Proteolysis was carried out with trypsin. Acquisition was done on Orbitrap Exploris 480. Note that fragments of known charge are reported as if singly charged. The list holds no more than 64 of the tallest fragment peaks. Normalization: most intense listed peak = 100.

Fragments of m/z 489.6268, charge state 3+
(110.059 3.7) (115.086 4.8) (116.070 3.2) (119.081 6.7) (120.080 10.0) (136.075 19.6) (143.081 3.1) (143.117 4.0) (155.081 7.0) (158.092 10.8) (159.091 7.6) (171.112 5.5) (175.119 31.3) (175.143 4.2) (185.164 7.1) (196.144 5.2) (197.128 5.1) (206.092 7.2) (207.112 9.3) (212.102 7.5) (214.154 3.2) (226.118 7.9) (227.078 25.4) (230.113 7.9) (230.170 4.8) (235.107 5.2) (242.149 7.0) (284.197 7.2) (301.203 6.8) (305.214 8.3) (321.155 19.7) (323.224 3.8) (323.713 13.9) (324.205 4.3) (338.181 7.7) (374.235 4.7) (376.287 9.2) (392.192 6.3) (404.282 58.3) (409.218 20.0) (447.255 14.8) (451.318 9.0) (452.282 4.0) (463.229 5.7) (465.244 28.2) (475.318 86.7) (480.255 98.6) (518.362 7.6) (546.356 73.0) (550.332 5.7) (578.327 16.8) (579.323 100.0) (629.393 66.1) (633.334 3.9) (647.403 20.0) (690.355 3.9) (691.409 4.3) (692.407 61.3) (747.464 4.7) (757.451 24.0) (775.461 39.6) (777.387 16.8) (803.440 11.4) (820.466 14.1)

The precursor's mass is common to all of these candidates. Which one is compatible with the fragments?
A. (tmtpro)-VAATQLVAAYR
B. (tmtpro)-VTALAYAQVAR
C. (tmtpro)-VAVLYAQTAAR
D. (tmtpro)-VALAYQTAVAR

Choice A ((tmtpro)-VAATQLVAAYR). Ion types: b and y; matched: 12 for A, 2 for B, 3 for C and 3 for D.

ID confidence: very strong
Ion assignments: 115.086: internal-AA-CO; 136.075: immonium Y; 143.081: internal-AA; 143.117: internal-VA-CO; 158.092: y1-NH3+; 171.112: internal-VA; 175.119: y1+; 207.112: internal-AY-CO; 212.102: internal-TQ-H2O; 214.154: internal-QL-CO; 230.113: internal-TQ; 235.107: internal-AY; 242.149: internal-QL; 284.197: internal-LVA; 305.214: intact tag; 321.155: y2-NH3+; 338.181: y2+; 376.287: a1+; 392.192: y3-NH3+; 404.282: b1+; 409.218: y3+; 463.229: y4-NH3+; 475.318: b2+; 480.255: y4+; 518.362: a3+; 546.356: b3+; 579.323: y5+; 629.393: b4-H2O+; 647.403: b4+; 692.407: y6+; 747.464: a5+; 757.451: b5-H2O+; 775.461: b5+; 803.440: y7-NH3+; 820.466: y7+